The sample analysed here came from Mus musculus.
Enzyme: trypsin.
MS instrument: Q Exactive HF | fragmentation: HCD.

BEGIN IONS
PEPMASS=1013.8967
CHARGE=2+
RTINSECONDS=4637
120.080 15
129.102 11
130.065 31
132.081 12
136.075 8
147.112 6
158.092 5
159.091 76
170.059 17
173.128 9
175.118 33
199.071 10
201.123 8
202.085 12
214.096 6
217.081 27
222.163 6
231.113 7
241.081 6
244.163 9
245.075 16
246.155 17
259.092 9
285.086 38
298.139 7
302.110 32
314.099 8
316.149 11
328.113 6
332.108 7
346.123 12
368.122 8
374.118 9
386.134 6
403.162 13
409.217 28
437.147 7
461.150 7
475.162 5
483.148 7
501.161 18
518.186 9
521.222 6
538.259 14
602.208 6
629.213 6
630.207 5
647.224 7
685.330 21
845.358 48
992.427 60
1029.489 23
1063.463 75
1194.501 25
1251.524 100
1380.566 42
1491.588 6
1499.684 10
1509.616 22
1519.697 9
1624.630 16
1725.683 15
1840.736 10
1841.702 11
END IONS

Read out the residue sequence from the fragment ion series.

The precursor m/z of 1013.8967 at charge 2+ translates to a neutral mass of 2025.779 Da.

From the C-terminus, the y series, with water plus one proton (19.018) as its origin:
y1 175.118: +156.100 = R
y2 246.155: +71.037 = A
y3 409.217: +163.062 = Y
y4 538.259: +129.042 = E
y5 685.330: +147.071 = F
y6 845.358: +160.028 = C(+57.02)
y7 992.427: +147.069 = F
y8 1063.463: +71.036 = A
y9 1194.501: +131.038 = M
y10 1251.524: +57.023 = G
y11 1380.566: +129.042 = E
y12 1509.616: +129.050 = E
y13 1624.630: +115.014 = D
y14 1725.683: +101.053 = T
Subtract the last y ion from the whole peptide (MH+): 301.10 = possibly D + W

Here is the b series, read from the N-terminus and starting from a proton (1.007):
b2 302.110: +301.103 = possibly D + W
b3 403.162: +101.052 = T
b4 518.186: +115.024 = D
b5 647.224: +129.038 = E

Result: {301.103}TDEEGMAFC[Carbamidomethyl]FEYAR, incomplete where a mass is shown.

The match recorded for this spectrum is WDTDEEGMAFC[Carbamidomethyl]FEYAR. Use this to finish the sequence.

WD accounts for the 301.103 gap (calc. 301.106).
Peptide mass: 2025.787 Da (calculated).

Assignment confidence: confident, 99%
Matched peaks:
  175.118 y1
  246.155 y2
  409.217 y3
  538.259 y4
  685.330 y5
  845.358 y6
  992.427 y7
  1063.463 y8
  1194.501 y9
  1251.524 y10
  1380.566 y11
  1509.616 y12
  1624.630 y13
  1725.683 y14
  302.110 b2
  403.162 b3
  518.186 b4
  647.224 b5
  158.092 y1-NH3
  1491.588 y12-H2O
  629.213 b5-H2O
  199.071 internal DT-H2O
  217.081 internal DT
  241.081 internal EE-H2O
  245.075 internal DE
  259.092 internal EE
  314.099 internal DTD-H2O
  328.113 internal TDE-H2O
  332.108 internal DTD
  346.123 internal TDE
  374.118 internal DEE
  437.147 internal C[Carbamidomethyl]FE
  461.150 internal DTDE
  475.162 internal TDEE
  120.080 Imm-F
  136.075 Imm-Y
  159.091 Imm-W